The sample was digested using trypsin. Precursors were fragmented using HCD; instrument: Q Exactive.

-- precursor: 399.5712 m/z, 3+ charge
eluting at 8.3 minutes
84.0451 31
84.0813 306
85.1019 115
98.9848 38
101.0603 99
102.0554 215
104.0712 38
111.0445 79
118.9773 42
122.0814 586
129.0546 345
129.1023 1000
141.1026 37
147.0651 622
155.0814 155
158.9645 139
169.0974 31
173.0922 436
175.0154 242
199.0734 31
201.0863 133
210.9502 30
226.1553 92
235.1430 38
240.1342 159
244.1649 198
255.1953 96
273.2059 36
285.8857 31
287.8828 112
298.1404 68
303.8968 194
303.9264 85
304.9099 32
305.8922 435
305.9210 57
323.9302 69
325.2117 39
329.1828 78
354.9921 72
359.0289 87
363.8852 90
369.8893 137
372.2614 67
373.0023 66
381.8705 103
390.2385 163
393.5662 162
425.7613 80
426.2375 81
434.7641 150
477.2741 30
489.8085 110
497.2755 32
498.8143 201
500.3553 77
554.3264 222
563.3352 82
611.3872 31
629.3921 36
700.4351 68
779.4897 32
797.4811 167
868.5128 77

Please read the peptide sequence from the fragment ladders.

The neutral mass is 1195.692 Da for the 3+ precursor at m/z 399.5712.

y ladder (C-terminus first), start = water + proton (19.018):
y2 244.1649: +225.1471 = a gap that fits K + P (order open)
y3 372.2614: +128.0965 = K
y4 500.3553: +128.0939 = K
y5 629.3921: +129.0368 = E
y6 700.4351: +71.0430 = A
y7 797.4811: +97.0460 = P
y8 868.5128: +71.0317 = A
MH+ - last y ion: 328.19 = a gap that this step does not resolve

For the b series, read from the N-terminus and start from a proton (1.007):
b2 201.0863: +200.0790 = a gap that fits A + E, or C + P (order open)
b3 329.1828: +128.0965 = K
b5 497.2755: +168.0927 = a gap that fits A + P (order open)

That gives (200.0790 Da)KAPAEKK(225.1471 Da); these steps do not settle the rest.

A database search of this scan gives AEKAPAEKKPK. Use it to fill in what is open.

- AE: calculated 200.080, observed 200.0790
- PK: calculated 225.148, observed 225.1471
The peptide's calculated mass is 1195.692 Da.

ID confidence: 99%
Annotation: 84.0451 [Imm-E-H2O] | 84.0813 [Imm-K-NH3] | 102.0554 [Imm-E] | 129.1023 [y1-H2O] | 173.0922 [a2] | 201.0863 [b2] | 226.1553 [y2-H2O] | 240.1342 [b5-H2O^2+] | 244.1649 [y2] | 298.1404 [internal PAE] | 329.1828 [b3] | 372.2614 [y3] | 390.2385 [y7-H2O^2+] | 393.5662 [p-H2O^3+] | 425.7613 [y8-H2O^2+] | 426.2375 [internal EKAP] | 434.7641 [y8^2+] | 477.2741 [b9^2+] | 489.8085 [y9-H2O^2+] | 497.2755 [b5] | 498.8143 [y9^2+] | 500.3553 [y4] | 554.3264 [y10-H2O^2+] | 563.3352 [y10^2+] | 611.3872 [y5-H2O] | 629.3921 [y5] | 700.4351 [y6] | 779.4897 [y7-H2O] | 797.4811 [y7] | 868.5128 [y8]